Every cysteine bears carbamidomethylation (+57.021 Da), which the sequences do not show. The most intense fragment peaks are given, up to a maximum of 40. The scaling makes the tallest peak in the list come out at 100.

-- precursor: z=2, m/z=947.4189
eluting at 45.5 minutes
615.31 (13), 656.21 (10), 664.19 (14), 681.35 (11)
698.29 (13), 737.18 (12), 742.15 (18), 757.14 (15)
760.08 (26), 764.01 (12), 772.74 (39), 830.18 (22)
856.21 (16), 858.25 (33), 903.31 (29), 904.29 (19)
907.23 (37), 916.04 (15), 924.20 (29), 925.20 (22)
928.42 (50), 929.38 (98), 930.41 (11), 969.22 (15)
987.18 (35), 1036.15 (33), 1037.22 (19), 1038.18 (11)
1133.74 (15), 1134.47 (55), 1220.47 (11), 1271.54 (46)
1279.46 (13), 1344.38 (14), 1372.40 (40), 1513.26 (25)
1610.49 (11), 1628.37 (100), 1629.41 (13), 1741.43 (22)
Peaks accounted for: 656.21 (y5), 737.18 (y12++), 742.15 (b7-H2O), 757.14 (y6), 760.08 (b7), 772.74 (y13++), 830.18 (y14++), 858.25 (y7), 907.23 (b8), 969.22 (y8-H2O), 987.18 (y8), 1036.15 (b9), 1037.22 (b9 13C), 1134.47 (y9), 1220.47 (b11-H2O), 1271.54 (y10), 1372.40 (y11), 1513.26 (b13), 1610.49 (b14-H2O), 1628.37 (b14), 1629.41 (b14 13C), 1741.43 (b15)
Potential peptides:
1) AYDATTHFETTCDDIK[Label:13C(6)] | 0.99
Modifications: a heavy SILAC label on K16
Theoretical neutral mass: 1892.8194 Da
Error: +2.0 ppm
Cleavages seen: 13 of 15
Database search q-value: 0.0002
Measured neutral mass: 1892.823 Da

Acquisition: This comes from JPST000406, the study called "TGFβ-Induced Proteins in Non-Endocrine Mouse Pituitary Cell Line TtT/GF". The sample was prepared from Mus musculus. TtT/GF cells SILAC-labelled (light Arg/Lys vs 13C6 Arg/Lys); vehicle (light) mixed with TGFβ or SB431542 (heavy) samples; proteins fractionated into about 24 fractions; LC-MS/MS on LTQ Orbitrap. Conditions of this sample: strain: TtT/GF; material: cultured cells; silac mix: vehicle (light) and TGFβ (heavy); fraction: fraction 2. The protein sample was treated with trypsin for digestion. Measurements were performed with LTQ Orbitrap as the instrument. Low-resolution MS/MS; allow 0.5 m/z on fragment masses.